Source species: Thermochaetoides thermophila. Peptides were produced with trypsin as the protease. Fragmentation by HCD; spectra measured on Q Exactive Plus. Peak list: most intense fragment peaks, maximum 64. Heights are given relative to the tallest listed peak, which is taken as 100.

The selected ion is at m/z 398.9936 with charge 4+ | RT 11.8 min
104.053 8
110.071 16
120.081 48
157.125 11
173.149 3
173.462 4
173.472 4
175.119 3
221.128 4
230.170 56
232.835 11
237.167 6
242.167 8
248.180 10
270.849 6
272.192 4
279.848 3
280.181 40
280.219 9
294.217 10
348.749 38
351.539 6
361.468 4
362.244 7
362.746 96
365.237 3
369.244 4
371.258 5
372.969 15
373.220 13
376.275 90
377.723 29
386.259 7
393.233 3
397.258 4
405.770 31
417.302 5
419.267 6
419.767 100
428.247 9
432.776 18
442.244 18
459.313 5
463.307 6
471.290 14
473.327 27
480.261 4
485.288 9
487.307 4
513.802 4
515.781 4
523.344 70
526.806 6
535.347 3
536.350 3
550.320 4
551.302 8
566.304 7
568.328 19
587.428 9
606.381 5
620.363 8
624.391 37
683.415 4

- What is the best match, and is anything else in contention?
  1. [TMT6plex]-K[TMT6plex]HNMTFK[TMT6plex] (confidence 99%)

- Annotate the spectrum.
  104.053: imm. M, 110.071: imm. H, 120.081: imm. F, 230.170: intact tag, 242.167: b_2³⁺, 280.181: b_3³⁺, 294.217: b_1²⁺, 362.746: b_2²⁺, 376.275: y_1, 419.767: b_3²⁺, 485.288: b_4²⁺, 523.344: y_2, 526.806: b_5-H2O²⁺, 587.428: b_1, 606.381: y_3-H2O, 624.391: y_3

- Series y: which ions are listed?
  y1, y2 and y3.

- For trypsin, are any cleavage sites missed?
  1, located after K1.

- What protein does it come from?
  Trehalase (CTHT_0062430, G0SE50, Chaetomium thermophilum), residues 435 to 441.